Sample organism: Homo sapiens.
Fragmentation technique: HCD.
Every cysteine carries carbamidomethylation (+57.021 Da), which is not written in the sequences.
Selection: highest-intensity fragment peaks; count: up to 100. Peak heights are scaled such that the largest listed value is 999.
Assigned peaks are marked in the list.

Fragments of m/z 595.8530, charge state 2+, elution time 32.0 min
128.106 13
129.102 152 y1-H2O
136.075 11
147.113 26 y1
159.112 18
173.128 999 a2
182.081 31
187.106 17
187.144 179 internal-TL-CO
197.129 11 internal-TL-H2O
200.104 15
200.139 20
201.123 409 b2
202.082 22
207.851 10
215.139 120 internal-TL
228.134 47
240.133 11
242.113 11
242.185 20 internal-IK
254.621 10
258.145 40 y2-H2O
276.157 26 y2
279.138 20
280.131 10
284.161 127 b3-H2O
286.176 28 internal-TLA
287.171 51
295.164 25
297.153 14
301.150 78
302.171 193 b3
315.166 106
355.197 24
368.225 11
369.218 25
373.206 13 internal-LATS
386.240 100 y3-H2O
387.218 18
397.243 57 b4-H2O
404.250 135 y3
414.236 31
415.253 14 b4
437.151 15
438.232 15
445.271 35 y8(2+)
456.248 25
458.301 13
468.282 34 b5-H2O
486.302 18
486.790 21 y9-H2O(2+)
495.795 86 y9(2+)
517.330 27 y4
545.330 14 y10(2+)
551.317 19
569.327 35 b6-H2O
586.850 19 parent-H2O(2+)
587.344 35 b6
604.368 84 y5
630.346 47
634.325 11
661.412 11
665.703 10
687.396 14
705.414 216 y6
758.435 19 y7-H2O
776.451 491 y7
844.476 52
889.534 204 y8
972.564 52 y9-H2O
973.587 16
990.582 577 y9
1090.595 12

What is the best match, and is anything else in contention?
TVTLATSIKEK (near certain, 99%)